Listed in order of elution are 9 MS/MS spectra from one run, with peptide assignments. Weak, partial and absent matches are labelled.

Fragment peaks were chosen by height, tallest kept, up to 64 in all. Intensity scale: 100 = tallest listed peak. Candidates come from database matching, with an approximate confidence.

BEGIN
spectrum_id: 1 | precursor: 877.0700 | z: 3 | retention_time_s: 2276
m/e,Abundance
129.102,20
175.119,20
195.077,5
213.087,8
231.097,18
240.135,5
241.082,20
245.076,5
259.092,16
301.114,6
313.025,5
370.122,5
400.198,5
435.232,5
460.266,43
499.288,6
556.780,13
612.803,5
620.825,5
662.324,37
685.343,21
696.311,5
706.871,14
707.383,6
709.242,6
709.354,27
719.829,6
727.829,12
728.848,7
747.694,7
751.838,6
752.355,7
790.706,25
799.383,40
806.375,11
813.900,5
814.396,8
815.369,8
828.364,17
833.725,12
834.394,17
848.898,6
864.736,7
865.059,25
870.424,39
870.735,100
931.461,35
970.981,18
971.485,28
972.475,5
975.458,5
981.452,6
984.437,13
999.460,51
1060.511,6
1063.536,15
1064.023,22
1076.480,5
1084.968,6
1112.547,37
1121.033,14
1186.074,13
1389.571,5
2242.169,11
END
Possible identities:
- EEEDGQWKEEQKLEAHSDWVR selected as M+1: probable
Measured neutral mass: 2628.188 Da (M+1 peak)
Peak identities:
175.12	y(1)
231.10	a(2)
241.08	b(2)-H2O
245.08	int. ED
259.09	b(2)
301.11	int. DGQ
370.12	b(3)-H2O
400.20	y(6)²⁺
460.27	y(3)
499.29	int. EQKL
556.78	y(9)²⁺
620.83	y(10)²⁺
662.32	y(5)
747.69	y(18)³⁺
790.71	y(19)³⁺
799.38	y(6)
806.38	b(13)-H2O²⁺
813.90	y(13)²⁺
814.40	y(13)²⁺ M+1
815.37	b(13)²⁺
833.73	y(20)³⁺
870.42	y(7)
870.74	parent-H2O³⁺
970.98	y(15)²⁺
971.49	y(15)²⁺ M+1
981.45	y(8)-H2O
999.46	y(8)
1063.54	y(17)²⁺
1084.97	b(18)²⁺
1112.55	y(9)
1121.03	y(18)²⁺

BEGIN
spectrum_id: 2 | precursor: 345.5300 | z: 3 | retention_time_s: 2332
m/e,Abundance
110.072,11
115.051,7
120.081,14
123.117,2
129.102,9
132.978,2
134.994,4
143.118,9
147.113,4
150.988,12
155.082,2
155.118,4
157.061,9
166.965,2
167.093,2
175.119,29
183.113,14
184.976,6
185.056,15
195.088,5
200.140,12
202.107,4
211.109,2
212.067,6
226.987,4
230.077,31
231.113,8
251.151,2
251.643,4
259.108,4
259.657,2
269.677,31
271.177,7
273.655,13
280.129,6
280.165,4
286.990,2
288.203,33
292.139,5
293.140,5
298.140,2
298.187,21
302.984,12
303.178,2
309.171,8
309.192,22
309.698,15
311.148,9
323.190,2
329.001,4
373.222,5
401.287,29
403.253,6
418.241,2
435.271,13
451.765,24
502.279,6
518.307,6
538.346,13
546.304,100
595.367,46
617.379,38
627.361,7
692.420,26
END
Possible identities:
- NN(+0.98)LPGHLLR: possible
- N(+0.98)NLPGHLLR: possible
Localization is not certain.
Measured neutral mass: 1033.568 Da
Peak identities for the first candidate:
110.07	Imm-H
175.12	y(1)
212.07	b(2)-H2O
230.08	b(2)
269.68	y(4)²⁺
271.18	y(2)-NH3
288.20	y(2)
292.14	int. PGH
298.19	y(5)²⁺
401.29	y(3)
403.25	y(7)²⁺
518.31	int. PGHLL
538.35	y(4)
595.37	y(5)
692.42	y(6)

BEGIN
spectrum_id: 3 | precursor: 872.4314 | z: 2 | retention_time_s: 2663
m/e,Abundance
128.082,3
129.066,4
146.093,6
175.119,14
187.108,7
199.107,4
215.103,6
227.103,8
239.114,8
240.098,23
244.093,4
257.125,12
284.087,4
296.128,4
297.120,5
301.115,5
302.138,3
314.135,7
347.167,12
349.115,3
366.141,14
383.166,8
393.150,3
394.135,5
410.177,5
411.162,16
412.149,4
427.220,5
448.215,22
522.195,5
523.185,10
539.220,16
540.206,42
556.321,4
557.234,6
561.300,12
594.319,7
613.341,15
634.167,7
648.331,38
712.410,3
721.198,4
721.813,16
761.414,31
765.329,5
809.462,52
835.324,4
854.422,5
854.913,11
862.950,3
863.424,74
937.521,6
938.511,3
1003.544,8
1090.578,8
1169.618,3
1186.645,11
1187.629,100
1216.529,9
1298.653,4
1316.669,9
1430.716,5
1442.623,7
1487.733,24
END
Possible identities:
- QQGNEPSQ(+0.98)ILSLTGDR: confident
Measured neutral mass: 1742.848 Da
Peak identities:
175.12	y(1)
199.11	int. EP-CO
227.10	int. EP
239.11	b(2)-H2O
240.10	b(2)-NH3
244.09	int. NE
257.13	b(2)
297.12	b(3)-NH3
301.12	int. GNE
314.14	int. EPS
347.17	y(3)
410.18	b(4)-H2O
411.16	b(4)-NH3
427.22	int. PSQ(+0.98)I
448.22	y(4)
539.22	b(5)-H2O
540.21	b(5)-NH3
557.23	b(5)
561.30	y(5)
594.32	y(11)²⁺
648.33	y(6)
761.41	y(7)
863.42	parent-H2O²⁺
1003.54	y(9)
1090.58	y(10)
1169.62	y(11)-H2O
1187.63	y(11)
1298.65	y(12)-H2O
1316.67	y(12)
1430.72	y(13)
1487.73	y(14)

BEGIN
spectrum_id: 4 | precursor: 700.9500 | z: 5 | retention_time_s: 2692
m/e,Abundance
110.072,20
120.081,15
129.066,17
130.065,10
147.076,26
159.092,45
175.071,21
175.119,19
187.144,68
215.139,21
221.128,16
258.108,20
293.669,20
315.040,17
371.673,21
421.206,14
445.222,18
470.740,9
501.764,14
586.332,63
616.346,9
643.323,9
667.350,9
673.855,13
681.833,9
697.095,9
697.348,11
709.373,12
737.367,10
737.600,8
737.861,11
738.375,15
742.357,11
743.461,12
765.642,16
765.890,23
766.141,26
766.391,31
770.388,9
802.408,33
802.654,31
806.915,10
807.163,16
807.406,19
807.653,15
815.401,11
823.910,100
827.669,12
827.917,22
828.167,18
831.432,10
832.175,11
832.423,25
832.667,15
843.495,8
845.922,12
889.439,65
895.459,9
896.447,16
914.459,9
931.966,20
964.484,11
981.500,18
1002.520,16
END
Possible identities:
- SSTFLSHSISNQANVHQSVISSWLSTDPAKDR selected as M+1: likely
Measured neutral mass: 3499.714 Da (M+1 peak)
Peak identities:
110.07	Imm-H
120.08	Imm-F
147.08	a(2)
159.09	Imm-W
175.07	b(2)
175.12	y(1)
258.11	b(3)-H2O
293.67	y(5)²⁺
445.22	y(8)²⁺
501.76	y(9)²⁺
586.33	y(5)
681.83	y(12)²⁺
697.35	parent-NH3⁵⁺
738.38	y(13)²⁺
802.41	y(7)
831.43	y(15)²⁺
889.44	y(8)
895.46	y(16)²⁺
1002.52	y(9)

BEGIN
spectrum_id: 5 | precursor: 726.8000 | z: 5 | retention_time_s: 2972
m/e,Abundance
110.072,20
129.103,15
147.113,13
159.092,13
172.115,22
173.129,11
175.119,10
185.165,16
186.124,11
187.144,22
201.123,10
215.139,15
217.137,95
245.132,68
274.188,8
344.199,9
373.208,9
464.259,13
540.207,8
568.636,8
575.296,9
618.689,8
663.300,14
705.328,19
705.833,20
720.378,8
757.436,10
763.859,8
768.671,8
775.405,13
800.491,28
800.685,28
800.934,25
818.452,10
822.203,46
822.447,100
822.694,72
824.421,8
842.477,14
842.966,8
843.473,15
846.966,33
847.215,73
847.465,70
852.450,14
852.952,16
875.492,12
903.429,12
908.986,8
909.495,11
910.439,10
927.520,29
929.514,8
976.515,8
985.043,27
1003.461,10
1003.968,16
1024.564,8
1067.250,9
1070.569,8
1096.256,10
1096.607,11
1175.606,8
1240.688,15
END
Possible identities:
- MLVSGAGDIKLTKDGNVLLHEMQIQHPTASLIAK selected as M+1: possible
Measured neutral mass: 3628.964 Da (M+1 peak)
Peak identities:
110.07	Imm-H
129.10	y(1)-H2O
147.11	y(1)
201.12	y(2)-NH3
217.14	a(2)
245.13	b(2)
344.20	b(3)
373.21	int. TASL
568.64	y(15)³⁺
775.41	y(14)-NH3²⁺
800.49	y(8)
800.93	b(16)²⁺
852.45	y(15)²⁺
852.95	y(15)²⁺ M+1
908.99	y(16)²⁺
909.50	y(16)²⁺ M+1
1096.61	b(21)²⁺

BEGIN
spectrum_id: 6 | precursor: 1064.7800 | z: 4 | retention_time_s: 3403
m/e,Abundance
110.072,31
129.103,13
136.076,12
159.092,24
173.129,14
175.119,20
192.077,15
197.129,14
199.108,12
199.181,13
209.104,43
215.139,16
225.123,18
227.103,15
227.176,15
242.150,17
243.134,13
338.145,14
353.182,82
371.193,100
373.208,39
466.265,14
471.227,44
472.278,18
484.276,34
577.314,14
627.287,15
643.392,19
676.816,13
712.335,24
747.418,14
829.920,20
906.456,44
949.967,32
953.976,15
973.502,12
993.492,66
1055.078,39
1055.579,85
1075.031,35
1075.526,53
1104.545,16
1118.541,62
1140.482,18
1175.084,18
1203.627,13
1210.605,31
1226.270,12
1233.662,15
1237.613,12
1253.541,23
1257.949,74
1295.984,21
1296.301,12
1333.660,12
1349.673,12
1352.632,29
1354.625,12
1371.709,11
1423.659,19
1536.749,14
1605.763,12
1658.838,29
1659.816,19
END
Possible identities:
- ELQLPPSDFHWSADLVALSYSSPSGEAHSTQAVAVMVATR selected as M+1: probable
Measured neutral mass: 4255.091 Da (M+1 peak)
Peak identities:
110.07	Imm-H
136.08	Imm-Y
159.09	Imm-W
175.12	y(1)
209.10	int. AH
215.14	a(2)
225.12	b(2)-H2O
242.15	int. LQ
243.13	b(2)
338.15	int. EAH
353.18	b(3)-H2O
371.19	b(3)
466.27	b(4)-H2O
484.28	b(4)
577.31	y(5)
747.42	y(7)
906.46	y(18)²⁺
949.97	y(19)²⁺
953.98	b(17)²⁺
993.49	y(20)²⁺
1075.03	y(21)²⁺
1075.53	y(21)²⁺ M+1
1118.54	y(22)²⁺
1175.08	y(23)²⁺
1210.61	y(24)²⁺
1233.66	y(12)
1257.95	y(36)³⁺
1605.76	b(30)²⁺

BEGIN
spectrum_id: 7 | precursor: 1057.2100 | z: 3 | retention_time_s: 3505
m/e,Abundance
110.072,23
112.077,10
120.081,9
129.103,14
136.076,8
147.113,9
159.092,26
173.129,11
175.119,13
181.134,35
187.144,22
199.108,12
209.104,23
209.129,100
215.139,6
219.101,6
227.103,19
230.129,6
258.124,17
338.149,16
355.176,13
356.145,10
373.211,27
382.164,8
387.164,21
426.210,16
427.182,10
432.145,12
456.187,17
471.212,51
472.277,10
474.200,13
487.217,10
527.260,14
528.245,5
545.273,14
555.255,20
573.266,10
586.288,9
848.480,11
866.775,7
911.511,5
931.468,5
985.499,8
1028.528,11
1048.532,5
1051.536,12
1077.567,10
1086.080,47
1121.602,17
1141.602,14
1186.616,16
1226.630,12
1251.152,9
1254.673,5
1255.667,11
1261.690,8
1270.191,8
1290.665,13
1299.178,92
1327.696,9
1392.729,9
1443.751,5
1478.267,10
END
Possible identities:
- WAESVPEEAPGFSNTSLIILHQLEDKMK: probable
Measured neutral mass: 3168.608 Da
Peak identities:
110.07	Imm-H
120.08	Imm-F
129.10	y(1)-H2O
147.11	y(1)
159.09	Imm-W
230.13	a(2)
258.12	b(2)
356.15	int. PEE
387.16	b(3)
427.18	int. PEEA
456.19	b(4)-H2O
474.20	b(4)
545.27	a(5)
555.26	b(5)-H2O
573.27	b(5)
1028.53	y(8)
1051.54	parent-NH3³⁺
1077.57	y(19)-NH3²⁺
1086.08	y(19)²⁺
1121.60	y(20)²⁺
1141.60	y(9)
1254.67	y(10)
1290.67	y(23)-NH3²⁺
1299.18	y(23)²⁺

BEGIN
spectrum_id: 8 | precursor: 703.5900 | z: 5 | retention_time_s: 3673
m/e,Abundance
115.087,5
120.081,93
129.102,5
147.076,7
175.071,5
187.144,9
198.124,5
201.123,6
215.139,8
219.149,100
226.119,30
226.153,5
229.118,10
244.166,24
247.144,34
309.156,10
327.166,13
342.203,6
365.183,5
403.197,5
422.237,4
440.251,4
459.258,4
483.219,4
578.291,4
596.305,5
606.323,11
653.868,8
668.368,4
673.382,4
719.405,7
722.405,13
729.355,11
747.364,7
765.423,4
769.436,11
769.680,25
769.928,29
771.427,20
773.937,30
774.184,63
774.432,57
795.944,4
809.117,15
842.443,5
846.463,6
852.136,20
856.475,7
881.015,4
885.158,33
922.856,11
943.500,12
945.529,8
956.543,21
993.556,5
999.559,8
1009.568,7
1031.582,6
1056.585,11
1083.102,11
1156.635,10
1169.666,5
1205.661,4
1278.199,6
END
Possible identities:
- FVSSPQTIVELFFQEVARKHIISHLFSQPK selected as M+1: probable
Measured neutral mass: 3512.914 Da (M+1 peak)
Peak identities:
120.08	Imm-F
129.10	y(1)-H2O
147.08	int. SS-CO
175.07	int. SS
187.14	int. TI-CO
198.12	int. PQ-CO
201.12	int. IS
215.14	int. TI
219.15	a(2)
226.12	int. PQ
229.12	int. VE
244.17	y(2)
247.14	b(2)
309.16	int. PQT-H2O
327.17	int. PQT
342.20	int. IVE
403.20	b(4)-H2O
440.25	int. PQTI
459.26	y(4)
606.32	y(5)
653.87	y(11)²⁺
673.38	y(17)³⁺
719.41	y(6)
722.41	y(18)³⁺
729.36	b(7)-H2O
747.36	b(7)
771.43	y(19)³⁺
809.12	y(20)³⁺
842.44	b(8)-H2O
852.14	y(21)³⁺
856.48	y(7)
881.02	y(15)²⁺
885.16	y(22)³⁺
922.86	y(23)³⁺
943.50	y(8)
945.53	y(16)²⁺
956.54	y(24)³⁺
1009.57	y(17)²⁺
1031.58	y(26)³⁺
1056.59	y(9)
1083.10	y(18)²⁺
1156.64	y(19)²⁺
1169.67	y(10)

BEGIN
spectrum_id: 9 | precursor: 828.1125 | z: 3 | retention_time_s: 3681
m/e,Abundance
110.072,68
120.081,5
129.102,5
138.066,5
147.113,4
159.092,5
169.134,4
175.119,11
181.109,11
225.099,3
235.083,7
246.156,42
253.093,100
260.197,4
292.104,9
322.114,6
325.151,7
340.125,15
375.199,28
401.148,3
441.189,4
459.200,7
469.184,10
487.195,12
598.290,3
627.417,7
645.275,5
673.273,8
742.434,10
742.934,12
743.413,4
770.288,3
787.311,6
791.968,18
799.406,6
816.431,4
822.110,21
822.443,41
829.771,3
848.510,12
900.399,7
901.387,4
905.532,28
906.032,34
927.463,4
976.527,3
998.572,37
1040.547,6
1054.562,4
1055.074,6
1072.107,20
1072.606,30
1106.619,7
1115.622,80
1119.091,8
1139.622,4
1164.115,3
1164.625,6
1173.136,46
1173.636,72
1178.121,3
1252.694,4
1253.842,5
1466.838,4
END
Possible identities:
- HDSFWNLVTILVLQGRLDEAR: confident
Measured neutral mass: 2481.316 Da
Peak identities:
110.07	Imm-H
120.08	Imm-F
159.09	Imm-W
175.12	y(1)
225.10	a(2)
235.08	b(2)-H2O
246.16	y(2)
253.09	b(2)
322.11	b(3)-H2O
340.13	b(3)
375.20	y(3)
459.20	a(4)
469.18	b(4)-H2O
487.20	b(4)
645.28	a(5)
673.27	b(5)
742.43	y(13)²⁺
742.93	y(13)²⁺ M+1
770.29	b(6)-NH3
787.31	b(6)
791.97	y(14)²⁺
799.41	y(7)-NH3
816.43	y(7)
822.11	parent-H2O³⁺
822.44	parent-NH3³⁺
848.51	y(15)²⁺
900.40	b(7)
905.53	y(16)²⁺
906.03	y(16)²⁺ M+1
927.46	y(8)-NH3
998.57	y(17)²⁺
1040.55	y(9)-NH3
1054.56	b(18)²⁺
1072.11	y(18)²⁺
1072.61	y(18)²⁺ M+1
1106.62	y(19)-H2O²⁺
1115.62	y(19)²⁺
1119.09	b(19)²⁺
1139.62	y(10)-NH3
1164.63	y(20)-NH3²⁺
1173.14	y(20)²⁺
1173.64	y(20)²⁺ M+1
1252.69	y(11)-NH3
1466.84	y(13)-NH3

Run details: This sample is of Homo sapiens origin. The protease here was trypsin. Fragmentation: HCD.